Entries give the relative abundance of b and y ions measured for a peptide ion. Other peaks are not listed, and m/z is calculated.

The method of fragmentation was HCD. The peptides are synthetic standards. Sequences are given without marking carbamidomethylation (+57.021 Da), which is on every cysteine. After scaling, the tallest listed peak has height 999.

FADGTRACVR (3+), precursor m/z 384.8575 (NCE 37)
175.119 400 y1
219.113 40 b2
274.187 70 y2
331.182 40 y5++
381.706 30 y6++
410.216 999 y7++
434.218 160 y3
467.730 150 y8++
503.248 270 y9++
505.255 460 y4

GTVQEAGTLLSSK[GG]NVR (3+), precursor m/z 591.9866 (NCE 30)
159.076 110 b2
175.119 80 y1
274.187 20 y2
359.204 70 y5++
388.230 100 y3
402.720 130 y6++
459.262 120 y7++
515.804 30 y8++
594.838 70 y10++
630.368 190 y4
694.878 130 y12++
717.400 280 y5
750.886 210 b14++
758.908 80 y13++
804.432 999 y6
808.442 40 y14++
917.516 539 y7
1030.600 190 y8
1131.648 40 y9
1188.670 100 y10
1259.707 60 y11

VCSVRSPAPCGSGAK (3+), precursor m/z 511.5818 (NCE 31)
147.113 100 y1
218.150 20 y2
260.106 120 b2
275.171 30 y3
338.658 180 y7++
345.174 20 b6++
362.203 30 y4
393.700 20 b7++
419.225 80 y5
579.255 80 y6
593.803 80 y12++
602.308 20 b5
637.320 999 y13++
658.298 30 b13++
676.308 430 y7
689.340 50 b6
717.335 709 y14++
747.345 30 y8
844.398 30 y9
857.430 130 b8
931.430 30 y10

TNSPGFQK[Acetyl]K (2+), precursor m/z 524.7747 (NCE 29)
147.113 70 y1
216.098 709 b2
303.130 270 b3
317.218 120 y2
373.713 539 y6++
417.229 220 y7++
445.277 60 y3
592.345 150 y4
649.367 260 y5
746.420 999 y6
833.452 529 y7

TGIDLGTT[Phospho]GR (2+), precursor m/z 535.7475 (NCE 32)
159.076 320 b2
175.119 80 y1
232.140 350 y2
272.160 230 b3
342.657 40 y6++
387.187 609 b4
413.154 30 y3
456.713 20 y8++
500.271 70 b5
514.202 70 y4
571.224 849 y5
658.341 90 b7
684.308 509 y6
799.335 999 y7
912.419 90 y8
969.440 60 y9

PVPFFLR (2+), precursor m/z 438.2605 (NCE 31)
175.119 40 y1
197.128 180 b2
288.203 10 y2
340.200 290 y5++
435.271 100 y3
582.340 140 y4
679.393 999 y5
778.461 20 y6

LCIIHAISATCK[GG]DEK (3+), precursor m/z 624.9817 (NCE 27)
147.113 210 y1
274.122 649 b2
276.155 250 y2
319.178 200 b5++
354.697 360 b6++
387.206 170 b3
391.182 80 y3
397.179 70 y5++
411.239 80 b7++
447.703 250 y6++
454.755 90 b8++
483.221 80 y7++
500.290 60 b4
526.737 80 y8++
633.320 210 y4
637.349 150 b5
687.328 370 y11++
708.386 430 b6
743.870 290 y12++
793.351 480 y5
799.395 140 b13++
800.412 999 y13++
821.470 210 b7
880.427 899 y14++
894.399 480 y6
965.436 280 y7
979.539 90 b9
1052.468 549 y8
1165.552 160 y9
1236.589 150 y10

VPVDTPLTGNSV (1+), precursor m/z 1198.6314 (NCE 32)
197.128 120 b2
296.197 30 b3
319.161 20 y3
376.183 20 y4
411.224 120 b4
477.230 170 y5
512.271 330 b5
590.314 20 y6
609.324 90 b6
687.367 999 y7
722.408 180 b7
788.415 130 y8
823.456 50 b8
880.477 40 b9
903.442 20 y9
994.520 80 b10
1081.552 80 b11
1099.563 90 y11

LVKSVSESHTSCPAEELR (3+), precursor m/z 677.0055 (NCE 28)
175.119 70 y1
213.160 160 b2
288.203 150 y2
341.255 50 b3
357.693 40 y6++
417.246 40 y3
428.287 50 b4
437.708 40 y7++
484.264 50 b9++
527.355 40 b5
534.788 100 b10++
546.288 40 y4
578.304 40 b11++
600.277 290 y10++
617.325 10 y5
643.793 160 y11++
658.319 120 b12++
708.315 40 y12++
714.378 380 y6
751.831 320 y13++
801.365 250 y14++
830.462 10 b8
844.881 999 y15++
871.407 60 b16++
874.409 130 y7
908.928 979 y16++
958.463 50 y17++
961.441 220 y8
1062.488 180 y9
1199.547 20 y10

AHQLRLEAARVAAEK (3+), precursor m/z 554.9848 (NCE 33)
147.113 410 y1
209.103 519 b2
276.155 50 y2
303.677 40 b5++
337.162 80 b3
408.240 80 y8++
460.259 30 b8++
517.298 30 y5
573.828 50 b10++
607.354 50 y11++
658.881 90 b12++
663.896 350 y12++
694.399 210 b13++
727.926 999 y13++
758.921 759 b14++
796.455 80 y14++
815.473 50 y8
848.474 60 b7
944.516 20 y9